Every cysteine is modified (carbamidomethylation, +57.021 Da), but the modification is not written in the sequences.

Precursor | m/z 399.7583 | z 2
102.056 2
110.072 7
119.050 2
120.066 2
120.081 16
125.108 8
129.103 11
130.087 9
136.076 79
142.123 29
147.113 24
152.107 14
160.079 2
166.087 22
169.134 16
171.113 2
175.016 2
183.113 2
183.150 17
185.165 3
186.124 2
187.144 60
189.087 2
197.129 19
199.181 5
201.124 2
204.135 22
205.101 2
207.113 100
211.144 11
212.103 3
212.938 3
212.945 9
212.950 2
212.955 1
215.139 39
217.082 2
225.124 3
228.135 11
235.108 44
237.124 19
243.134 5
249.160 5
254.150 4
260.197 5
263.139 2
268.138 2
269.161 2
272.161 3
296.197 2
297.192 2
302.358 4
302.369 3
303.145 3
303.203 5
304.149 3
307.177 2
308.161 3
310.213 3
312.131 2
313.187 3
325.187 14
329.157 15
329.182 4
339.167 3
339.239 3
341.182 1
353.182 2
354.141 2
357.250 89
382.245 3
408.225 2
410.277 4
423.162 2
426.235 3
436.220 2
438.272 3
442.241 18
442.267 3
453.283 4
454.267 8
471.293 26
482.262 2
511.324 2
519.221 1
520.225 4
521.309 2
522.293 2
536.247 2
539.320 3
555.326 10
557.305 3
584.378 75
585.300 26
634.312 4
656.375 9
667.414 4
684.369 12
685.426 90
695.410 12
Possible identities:
  LTLNPIK, very strong
Modifications: none | Elemental formula: C37H67N9O10 | Precursor error: +1.2 ppm | Intensity explained: 43% | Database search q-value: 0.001 | Measured neutral mass: 797.502 Da | Order not fixed by the main ion series: none
Fragment annotation:
- y1, 147.113
- y2, 260.197
- y3, 357.250
- y4, 471.293
- y5, 584.378
- y6, 685.426
- b2, 215.139
- b4, 442.267
- b5, 539.320
- y1-H2O, 129.103
- y1-NH3, 130.087
- y3-H2O, 339.239
- y4-H2O, 453.283
- y4-NH3, 454.267
- y6-H2O, 667.414
- b2-H2O, 197.129
- b3-H2O, 310.213
- b5-H2O, 521.309
- b5-NH3, 522.293
- a2, 187.144
- a5, 511.324
- int LNP, 325.187
- int TLN, 329.182
- int TLNP, 426.235
- int LNPI, 438.272

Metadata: The biological source of the sample is Legionella pneumophila. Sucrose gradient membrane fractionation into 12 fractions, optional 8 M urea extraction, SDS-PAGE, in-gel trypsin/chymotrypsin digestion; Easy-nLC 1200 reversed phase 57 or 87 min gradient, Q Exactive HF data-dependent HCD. The digest was prepared with trypsin. Method used for fragmentation: HCD.